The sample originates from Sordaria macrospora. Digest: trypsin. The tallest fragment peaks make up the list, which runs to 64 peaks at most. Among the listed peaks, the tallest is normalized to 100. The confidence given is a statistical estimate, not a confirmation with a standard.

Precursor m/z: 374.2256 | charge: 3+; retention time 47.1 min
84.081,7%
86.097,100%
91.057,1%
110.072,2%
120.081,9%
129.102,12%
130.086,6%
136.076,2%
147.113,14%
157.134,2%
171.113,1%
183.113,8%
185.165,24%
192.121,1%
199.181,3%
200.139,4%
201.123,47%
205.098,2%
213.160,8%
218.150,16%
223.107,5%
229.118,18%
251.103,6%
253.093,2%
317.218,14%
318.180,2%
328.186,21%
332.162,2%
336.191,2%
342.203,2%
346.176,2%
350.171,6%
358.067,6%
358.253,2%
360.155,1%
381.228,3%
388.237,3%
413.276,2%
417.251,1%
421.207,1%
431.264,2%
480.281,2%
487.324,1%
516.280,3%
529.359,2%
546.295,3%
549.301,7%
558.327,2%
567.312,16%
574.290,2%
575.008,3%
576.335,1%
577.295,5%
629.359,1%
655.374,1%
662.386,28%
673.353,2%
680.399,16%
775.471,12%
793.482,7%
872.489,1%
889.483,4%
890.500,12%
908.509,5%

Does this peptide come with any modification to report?
Modifications to report: none.

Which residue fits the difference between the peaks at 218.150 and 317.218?
The match is valine (V): gap 99.068, residue mass 99.068.

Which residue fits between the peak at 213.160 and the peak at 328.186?
The gap amounts to 115.026; the matching residue is aspartate (D) at residue mass 115.027.

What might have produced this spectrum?
VLDLISYVAK
Reliability: secure, 99%

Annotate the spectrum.
147.113 (y_1), 218.150 (y_2), 317.218 (y_3), 480.281 (y_4), 567.312 (y_5), 680.399 (y_6), 793.482 (y_7), 908.509 (y_8), 213.160 (b_2), 328.186 (b_3), 129.102 (y_1-H2O), 130.086 (y_1-NH3), 200.139 (y_2-H2O), 201.123 (y_2-NH3), 549.301 (y_5-H2O), 662.386 (y_6-H2O), 775.471 (y_7-H2O), 388.237 (y_7-H2O²⁺), 890.500 (y_8-H2O), 185.165 (a_2), 171.113 (internal-VA), 223.107 (internal-SY-CO), 229.118 (internal-LD), 251.103 (internal-SY), 332.162 (internal-SYV-H2O), 342.203 (internal-LDL), 350.171 (internal-SYV), 421.207 (internal-SYVA), 84.081 (Imm-K-NH3), 86.097 (Imm-L/I), 136.076 (Imm-Y)

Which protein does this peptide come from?
Glyceraldehyde-3-phosphate dehydrogenase (GPD, Q8WZN0), residues 323 to 332.